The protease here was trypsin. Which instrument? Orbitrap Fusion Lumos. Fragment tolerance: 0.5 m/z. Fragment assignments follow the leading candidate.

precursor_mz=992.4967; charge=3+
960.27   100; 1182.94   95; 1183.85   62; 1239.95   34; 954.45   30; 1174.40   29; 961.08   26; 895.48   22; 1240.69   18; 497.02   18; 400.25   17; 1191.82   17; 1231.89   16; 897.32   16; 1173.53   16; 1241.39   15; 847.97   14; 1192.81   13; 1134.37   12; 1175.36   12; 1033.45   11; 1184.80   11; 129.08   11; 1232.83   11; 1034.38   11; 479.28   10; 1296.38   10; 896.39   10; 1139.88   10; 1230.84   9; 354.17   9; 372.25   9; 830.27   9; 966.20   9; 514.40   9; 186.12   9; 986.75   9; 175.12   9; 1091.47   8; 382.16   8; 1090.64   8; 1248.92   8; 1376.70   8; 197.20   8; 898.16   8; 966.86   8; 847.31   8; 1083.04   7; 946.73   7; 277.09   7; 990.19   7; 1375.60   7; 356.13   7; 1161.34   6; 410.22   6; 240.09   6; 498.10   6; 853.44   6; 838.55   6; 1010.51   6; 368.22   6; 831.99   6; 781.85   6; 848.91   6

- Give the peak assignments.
  y1 (175.12) | y9 (895.48) | y10 (1010.51) | y11 (1173.53) | y15 2+ (847.97) | y21 2+ (1139.88) | y22 2+ (1182.94) | y23 2+ (1231.89) | b2 (186.12) | b4 (400.25) | b5 (514.40) | y16-H3PO4 2+ (847.31) | y18-H3PO4 2+ (946.73) | y19-H3PO4 2+ (990.19) | y20-H3PO4 2+ (1033.45) | y21-H3PO4 2+ (1090.64) | y22-H3PO4 2+ (1134.37) | y24-H3PO4 2+ (1239.95) | y25-H3PO4 2+ (1296.38) | y27-H3PO4 2+ (1375.60) | b4-H2O (382.16) | a4 (372.25) | y25 3+ or y17-H3PO4 2+ (897.32) | precursor-H3PO4 3+ (960.27)

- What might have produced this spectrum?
  KGTINPSNSSVVPVRVS(ph)YDASSSTSTVR [99%]

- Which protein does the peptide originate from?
  Serine/threonine-protein kinase YPK1 (YPK1, P12688), residues 55 to 82.

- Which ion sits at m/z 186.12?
  What appears at m/z 186.12 is b2, namely the first 2 residues (KG), charge 1+.